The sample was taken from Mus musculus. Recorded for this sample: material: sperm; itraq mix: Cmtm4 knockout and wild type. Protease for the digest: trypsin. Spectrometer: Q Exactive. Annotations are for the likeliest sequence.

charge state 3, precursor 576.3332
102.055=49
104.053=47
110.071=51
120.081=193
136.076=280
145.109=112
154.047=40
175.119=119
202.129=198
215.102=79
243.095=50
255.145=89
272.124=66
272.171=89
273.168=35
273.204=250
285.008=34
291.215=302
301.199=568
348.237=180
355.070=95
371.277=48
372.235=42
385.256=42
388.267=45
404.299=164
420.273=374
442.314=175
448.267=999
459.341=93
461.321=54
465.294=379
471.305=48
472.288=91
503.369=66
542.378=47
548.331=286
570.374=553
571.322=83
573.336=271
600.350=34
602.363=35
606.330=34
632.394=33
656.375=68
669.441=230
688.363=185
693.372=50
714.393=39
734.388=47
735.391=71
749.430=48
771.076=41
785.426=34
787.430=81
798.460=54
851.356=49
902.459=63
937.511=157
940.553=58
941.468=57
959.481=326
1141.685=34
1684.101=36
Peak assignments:
m/z 145.109: cleaved tag
m/z 175.119: y1
m/z 255.145: y2-NH3
m/z 272.124: internal-VGD
m/z 272.171: y2
m/z 371.277: b2
m/z 385.256: y3
m/z 442.314: b3
m/z 472.288: y4
m/z 542.378: a4
m/z 570.374: b4
m/z 573.336: y5
m/z 669.441: b5
m/z 688.363: y6
m/z 787.430: y7
m/z 902.459: y8
m/z 940.553: b8
m/z 941.468: y9-H2O
m/z 959.481: y9
Peptide call: (+144.10)-ILAQVVGDVDTSLPR [secure, 99%]
Molecular formula: C73[13C]3H131N20[15N]O24
Mass error: +1.8 ppm
Share of listed intensity explained: 31%
Bonds covered: 13 of 14
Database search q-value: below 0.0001
From protein: 116 kDa U5 small nuclear ribonucleoprotein component (Eftud2, O08810)
Position in protein: 379-393
Protein's organism: Mus musculus
Neutral mass: 1725.978 Da
Residues the ladder does not order: I1-L2